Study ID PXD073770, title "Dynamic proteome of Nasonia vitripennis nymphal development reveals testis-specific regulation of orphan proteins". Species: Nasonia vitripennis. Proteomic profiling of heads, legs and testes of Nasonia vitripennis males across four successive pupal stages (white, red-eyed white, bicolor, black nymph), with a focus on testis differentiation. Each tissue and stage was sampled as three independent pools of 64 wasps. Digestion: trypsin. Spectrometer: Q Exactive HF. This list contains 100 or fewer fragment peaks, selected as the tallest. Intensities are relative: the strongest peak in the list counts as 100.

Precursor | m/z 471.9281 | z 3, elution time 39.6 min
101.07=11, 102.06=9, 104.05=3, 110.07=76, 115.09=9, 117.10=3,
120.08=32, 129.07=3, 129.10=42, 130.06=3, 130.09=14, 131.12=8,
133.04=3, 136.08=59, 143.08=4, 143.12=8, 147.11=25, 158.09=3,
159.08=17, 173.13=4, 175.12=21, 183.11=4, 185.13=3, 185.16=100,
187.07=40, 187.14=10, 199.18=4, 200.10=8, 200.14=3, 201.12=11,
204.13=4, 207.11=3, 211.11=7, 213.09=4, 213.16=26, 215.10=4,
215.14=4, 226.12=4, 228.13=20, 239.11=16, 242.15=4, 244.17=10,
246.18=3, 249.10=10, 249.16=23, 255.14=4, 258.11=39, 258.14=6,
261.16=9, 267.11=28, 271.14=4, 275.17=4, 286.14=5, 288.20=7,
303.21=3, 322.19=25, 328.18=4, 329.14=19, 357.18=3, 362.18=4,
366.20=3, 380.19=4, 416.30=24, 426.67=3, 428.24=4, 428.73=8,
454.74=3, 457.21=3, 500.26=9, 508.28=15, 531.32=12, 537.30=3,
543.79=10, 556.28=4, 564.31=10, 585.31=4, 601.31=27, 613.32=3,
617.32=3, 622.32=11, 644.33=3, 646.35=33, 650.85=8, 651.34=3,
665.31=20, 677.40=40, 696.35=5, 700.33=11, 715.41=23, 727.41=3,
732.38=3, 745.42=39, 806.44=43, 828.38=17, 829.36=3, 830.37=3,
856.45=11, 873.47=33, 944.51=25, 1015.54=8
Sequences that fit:
  LVDAAAQVDDLRK, firm, 99%
Chemical formula: C60H104N18O21 | Calculated monoisotopic mass: 1412.7623 Da | Precursor error: +0.1 ppm | Intensity explained: 42% | Backbone bonds with an ion: 12 of 12 | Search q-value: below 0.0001 | Protein: AAA+ ATPase domain-containing protein (A0A7M7H7B5) | Location: 2967-2979 | Organism: Nasonia vitripennis | Precursor neutral mass: 1412.762 Da | Order not fixed by the main ion series: none
Assignments: 101.07 (imm. Q), 129.10 (y1-H2O+), 130.09 (y1-NH3+), 147.11 (y1+), 185.16 (a2+), 200.14 (y3-NH3++), 213.16 (b2+), 258.11 (DAA internal), 271.14 (AAQ internal), 286.14 (VDA internal), 303.21 (y2+), 328.18 (b3+), 329.14 (DAAA internal), 357.18 (VDAA internal), 416.30 (y3+), 428.24 (y7-H2O++), 428.73 (y7-NH3++), 508.28 (y9++), 531.32 (y4+), 543.79 (y10++), 601.31 (y11++), 646.35 (y5+), 650.85 (y12++), 651.34 (b7-H2O+), 727.41 (y6-H2O+), 745.42 (y6+), 856.45 (y7-NH3+), 873.47 (y7+), 944.51 (y8+), 1015.54 (y9+)
Likely interfering peptide: HELIEFR, 2+, precursor 472.25. Ions: 175.12 (y1+), 267.11 (b2+), 322.19 (y2+), 380.19 (b3+), 564.31 (y4+), 622.32 (b5+), 677.40 (y5+), 806.44 (y6+)